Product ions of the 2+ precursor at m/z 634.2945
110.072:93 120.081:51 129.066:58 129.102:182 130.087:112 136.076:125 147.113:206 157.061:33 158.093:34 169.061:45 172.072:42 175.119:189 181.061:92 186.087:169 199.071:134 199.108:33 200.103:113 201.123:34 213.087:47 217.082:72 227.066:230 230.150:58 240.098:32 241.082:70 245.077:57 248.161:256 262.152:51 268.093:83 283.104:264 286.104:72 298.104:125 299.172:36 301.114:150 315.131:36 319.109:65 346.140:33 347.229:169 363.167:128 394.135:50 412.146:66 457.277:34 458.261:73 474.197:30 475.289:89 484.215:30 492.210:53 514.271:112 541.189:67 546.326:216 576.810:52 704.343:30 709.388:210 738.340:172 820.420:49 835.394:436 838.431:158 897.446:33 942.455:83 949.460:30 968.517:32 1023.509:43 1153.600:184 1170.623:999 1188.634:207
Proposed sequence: EDGQEYAQVTK (confidence 99%)
Modifications: none | Elemental formula: C53H82N14O22 | Backbone bonds with an ion: 8 of 10 | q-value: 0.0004 | Protein: Eukaryotic translation initiation factor 4C (LOC118267011, A0A2H1WP48) | Location: 30-40 | Species: Spodoptera frugiperda | Measured neutral mass: 1266.574 Da | Stretches of unproven order: E1-D2, G3-Q4
Assigned peaks:
110.072 93 none
120.081 51 none
129.066 58 none
129.102 182 y1-H2O
130.087 112 y1-NH3
136.076 125 immonium Y
147.113 206 y1
157.061 33 none
158.093 34 none
169.061 45 none
172.072 42 none
175.119 189 none
181.061 92 none
186.087 169 none
199.071 134 none
199.108 33 none
200.103 113 none
201.123 34 none
213.087 47 none
217.082 72 a2
227.066 230 b2-H2O
230.150 58 y2-H2O
240.098 32 none
241.082 70 none
245.077 57 b2
248.161 256 y2
262.152 51 none
268.093 83 none
283.104 264 none
286.104 72 none
298.104 125 none
299.172 36 internal AQV
301.114 150 internal DGQ
315.131 36 internal GQE
319.109 65 none
346.140 33 none
347.229 169 y3
363.167 128 internal YAQ
394.135 50 none
412.146 66 b4-H2O
457.277 34 y4-H2O
458.261 73 y4-NH3
474.197 30 none
475.289 89 y4
484.215 30 none
492.210 53 internal QEYA
514.271 112 none
541.189 67 b5-H2O
546.326 216 y5
576.810 52 none
704.343 30 none
709.388 210 y6
738.340 172 none
820.420 49 y7-H2O
835.394 436 none
838.431 158 y7
897.446 33 none
942.455 83 none
949.460 30 y8-NH3
968.517 32 none
1023.509 43 y9
1153.600 184 none
1170.623 999 none
1188.634 207 none

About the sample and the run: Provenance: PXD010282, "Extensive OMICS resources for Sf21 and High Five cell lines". Species in the dataset: Spodoptera frugiperda and Trichoplusia ni. Experimental condition: strain: Sf21; material: cells; extract: tryptic peptides, high pH reversed-phase prefractionated; method: MaxQuant Andromeda peak list, HCD FTMS. Peptides were generated by digestion with trypsin. The software merged each recognised isotope cluster into one peak at charge 1.